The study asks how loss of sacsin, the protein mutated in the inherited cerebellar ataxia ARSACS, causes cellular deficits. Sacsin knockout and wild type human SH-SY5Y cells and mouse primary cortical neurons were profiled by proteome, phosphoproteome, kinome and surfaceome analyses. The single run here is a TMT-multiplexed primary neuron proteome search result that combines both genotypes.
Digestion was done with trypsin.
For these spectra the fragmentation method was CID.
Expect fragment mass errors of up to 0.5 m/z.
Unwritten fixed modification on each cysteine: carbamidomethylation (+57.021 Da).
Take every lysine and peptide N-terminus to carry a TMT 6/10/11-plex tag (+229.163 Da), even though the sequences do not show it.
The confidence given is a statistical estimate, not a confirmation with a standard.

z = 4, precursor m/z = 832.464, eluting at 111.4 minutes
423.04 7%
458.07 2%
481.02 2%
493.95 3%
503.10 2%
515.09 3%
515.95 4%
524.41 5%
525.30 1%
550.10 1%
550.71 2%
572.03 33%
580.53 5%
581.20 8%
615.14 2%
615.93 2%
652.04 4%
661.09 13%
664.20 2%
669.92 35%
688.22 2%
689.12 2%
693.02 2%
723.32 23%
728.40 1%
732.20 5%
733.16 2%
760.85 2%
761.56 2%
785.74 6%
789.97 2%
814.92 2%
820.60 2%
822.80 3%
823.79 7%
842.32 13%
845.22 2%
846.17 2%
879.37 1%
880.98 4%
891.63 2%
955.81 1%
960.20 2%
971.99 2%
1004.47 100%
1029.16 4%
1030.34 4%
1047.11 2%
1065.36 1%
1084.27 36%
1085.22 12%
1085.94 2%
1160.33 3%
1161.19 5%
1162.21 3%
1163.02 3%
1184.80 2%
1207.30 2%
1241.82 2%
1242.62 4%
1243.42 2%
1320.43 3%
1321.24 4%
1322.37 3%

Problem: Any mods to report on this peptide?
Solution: No, none to report.

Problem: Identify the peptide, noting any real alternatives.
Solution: MAATQIDSLCPQVINAALTLAARPQSK
Match confidence: confident, 99%

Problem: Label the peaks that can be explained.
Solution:
y7 2+ 493.95
b9 2+ 581.20
b10 2+ 661.09
y17 3+ 669.92
y11 2+ 693.02
y18 3+ 723.32
b5 732.20
b5 isotope 733.16
y13 2+ 785.74
y14 2+ 842.32
y17 2+ 1004.47
y18 2+ 1084.27
y21 2+ 1241.82

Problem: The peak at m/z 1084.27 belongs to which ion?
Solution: The peak at m/z 1084.27 is assigned to y18 2+, which represents the last 18 residues (CPQVINAALTLAARPQSK), charge 2+.

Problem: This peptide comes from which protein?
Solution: Catenin alpha-2 (Ctnna2, Q61301), residues 450 to 476.